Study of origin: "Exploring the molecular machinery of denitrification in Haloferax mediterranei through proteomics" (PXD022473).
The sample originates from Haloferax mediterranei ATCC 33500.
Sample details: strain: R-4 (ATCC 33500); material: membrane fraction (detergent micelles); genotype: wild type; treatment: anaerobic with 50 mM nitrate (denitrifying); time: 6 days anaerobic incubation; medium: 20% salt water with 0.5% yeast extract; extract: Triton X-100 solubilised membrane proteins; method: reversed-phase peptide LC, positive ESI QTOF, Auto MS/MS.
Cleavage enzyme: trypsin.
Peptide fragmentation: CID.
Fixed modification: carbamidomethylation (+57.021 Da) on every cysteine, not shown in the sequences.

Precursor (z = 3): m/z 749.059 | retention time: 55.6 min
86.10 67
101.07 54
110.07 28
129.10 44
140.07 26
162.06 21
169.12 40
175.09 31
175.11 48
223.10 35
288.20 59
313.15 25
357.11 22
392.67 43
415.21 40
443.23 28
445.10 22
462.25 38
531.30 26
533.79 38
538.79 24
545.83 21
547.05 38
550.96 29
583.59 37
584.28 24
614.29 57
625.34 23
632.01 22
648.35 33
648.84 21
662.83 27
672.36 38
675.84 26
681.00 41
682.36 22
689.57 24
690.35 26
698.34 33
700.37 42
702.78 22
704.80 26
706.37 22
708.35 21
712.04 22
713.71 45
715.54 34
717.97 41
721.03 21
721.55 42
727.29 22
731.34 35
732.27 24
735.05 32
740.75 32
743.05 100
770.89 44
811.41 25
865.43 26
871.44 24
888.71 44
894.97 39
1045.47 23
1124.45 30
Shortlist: {"ETINHLLEKEDGIQHAEIR": "90%"}
Molecular formula: C96H157N29O33
Theoretical neutral mass: 2244.1499 Da
Backbone bonds with an ion: 8 of 18
Peaks accounted for:
ion	m/z
immonium L/I	86.10
immonium Q	101.07
immonium H	110.07
y2	288.20
y8++	462.25
y10++	584.28
y5	625.34
y11++	648.35
y17+++	672.36
b12++	690.35
b6	708.35
precursor-H2O+++	743.05